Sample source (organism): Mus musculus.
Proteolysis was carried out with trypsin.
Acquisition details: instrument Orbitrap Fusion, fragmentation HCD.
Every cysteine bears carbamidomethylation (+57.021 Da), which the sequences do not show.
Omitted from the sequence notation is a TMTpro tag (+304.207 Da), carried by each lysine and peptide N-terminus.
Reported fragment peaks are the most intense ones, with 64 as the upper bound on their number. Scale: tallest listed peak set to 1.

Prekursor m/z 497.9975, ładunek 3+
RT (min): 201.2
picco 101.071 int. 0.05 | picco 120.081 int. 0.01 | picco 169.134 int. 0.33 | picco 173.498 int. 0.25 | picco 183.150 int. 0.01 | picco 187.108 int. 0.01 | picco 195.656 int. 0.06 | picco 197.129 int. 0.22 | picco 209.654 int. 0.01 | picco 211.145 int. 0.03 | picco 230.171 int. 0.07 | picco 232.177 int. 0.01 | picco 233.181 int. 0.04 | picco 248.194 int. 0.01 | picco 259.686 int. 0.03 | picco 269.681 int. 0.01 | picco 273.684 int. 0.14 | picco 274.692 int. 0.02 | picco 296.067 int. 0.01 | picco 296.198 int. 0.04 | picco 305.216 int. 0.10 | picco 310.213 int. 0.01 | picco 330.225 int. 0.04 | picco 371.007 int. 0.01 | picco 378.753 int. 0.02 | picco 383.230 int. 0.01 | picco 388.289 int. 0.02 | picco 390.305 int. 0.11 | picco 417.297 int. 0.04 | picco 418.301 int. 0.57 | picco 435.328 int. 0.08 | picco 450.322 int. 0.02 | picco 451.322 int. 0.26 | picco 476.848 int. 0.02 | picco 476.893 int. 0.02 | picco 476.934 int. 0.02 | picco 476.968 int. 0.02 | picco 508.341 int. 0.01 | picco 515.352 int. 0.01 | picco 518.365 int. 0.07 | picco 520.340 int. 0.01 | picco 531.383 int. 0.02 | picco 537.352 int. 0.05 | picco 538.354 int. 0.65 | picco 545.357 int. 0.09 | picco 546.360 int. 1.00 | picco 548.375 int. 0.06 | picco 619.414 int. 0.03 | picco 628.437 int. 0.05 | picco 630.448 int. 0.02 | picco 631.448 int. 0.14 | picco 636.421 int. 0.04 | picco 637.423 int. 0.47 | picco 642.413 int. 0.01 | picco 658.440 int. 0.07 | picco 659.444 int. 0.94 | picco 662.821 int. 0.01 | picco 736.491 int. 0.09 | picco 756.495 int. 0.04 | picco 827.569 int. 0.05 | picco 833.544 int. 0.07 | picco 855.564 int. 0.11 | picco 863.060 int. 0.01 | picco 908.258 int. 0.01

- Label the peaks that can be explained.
  y1+ +K 451.322, y2+ +S 538.354, y2++ 269.681, y3+ +V 637.423, y4+ +V 736.491, y5+ +P 833.544, b1+ +I 418.301, b2+ +Q 546.360, b3+ +L 659.444, b4+ +P 756.495, b5+ +V 855.564, y2-H2O+ 520.340, y3-H2O+ 619.414, y3-H2O++ 310.213, b3-NH3+ 642.413, a1+ 390.305, a2+ 518.365, a3+ 631.448, a5+ 827.569, internal PV-CO 169.134, internal LP-CO 183.150, internal VS 187.108, internal PV 197.129, internal LP 211.145, internal PVV 296.198, internal PVVS 383.230, Imm-Q 101.071, intact tag 305.216

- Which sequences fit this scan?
  IQLPVVSK (99%)

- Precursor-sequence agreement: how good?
  Compared with the calculated m/z (497.9967), the error amounts to +1.7 ppm.

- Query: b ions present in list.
  b1, b2, b3, b4 and b5.

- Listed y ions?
  y1, y2, y3, y4 and y5.